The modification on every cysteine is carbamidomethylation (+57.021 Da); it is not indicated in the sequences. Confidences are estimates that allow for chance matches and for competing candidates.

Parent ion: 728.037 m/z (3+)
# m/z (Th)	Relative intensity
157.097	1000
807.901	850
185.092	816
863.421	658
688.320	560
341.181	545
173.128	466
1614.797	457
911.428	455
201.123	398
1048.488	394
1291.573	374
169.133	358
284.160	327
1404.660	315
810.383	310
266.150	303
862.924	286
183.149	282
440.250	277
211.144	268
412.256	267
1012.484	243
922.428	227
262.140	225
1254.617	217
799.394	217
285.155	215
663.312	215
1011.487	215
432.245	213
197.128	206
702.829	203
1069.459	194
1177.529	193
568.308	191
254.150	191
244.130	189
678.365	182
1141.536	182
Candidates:
#1 SPVGVQPILNEHTFCAGLS(fo)K [0.90]
Mods: formylation on S19
Neutral mass: 2181.089 Da
Order not shown by the fragments: S1-P2, P7-I8, C15-A16, G17-L18, S19-K20
Fragment assignments: a2+ 157.097, y14++ 807.901, b2+ 185.092, y15-NH3++ 863.421, b4+ 341.181, y14+ 1614.797, y8+ 911.428, y9+ 1048.488, y11+ 1291.573, PV-CO internal 169.133, b3+ 284.160, y12+ 1404.660, y7+ 810.383, b3-H2O+ 266.150, y15-H2O++ 862.924, PI-CO internal 183.149, b5+ 440.250, PI internal 211.144, a5+ 412.256, y2+ 262.140, y14-NH3++ 799.394, GVQ internal 285.155, y6+ 663.312, y4+ 432.245, PV internal 197.128, y12++ 702.829, y10+ 1177.529, b6+ 568.308, PVG internal 254.150, y2-H2O+ 244.130

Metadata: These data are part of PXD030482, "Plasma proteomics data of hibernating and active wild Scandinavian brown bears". The sample under study is from Ursus arctos arctos. Plasma proteomics of wild subadult Scandinavian brown bears sampled during hibernation (winter) and in the active state (summer). Paired winter and summer samples from the same bears allow identification of proteins linked to hibernation physiology. Conditions of this sample: material: blood plasma (EDTA); extract: 50K MWCO filter permeate. Digestion enzyme: trypsin. Instrument and fragmentation method: Q Exactive HF, HCD.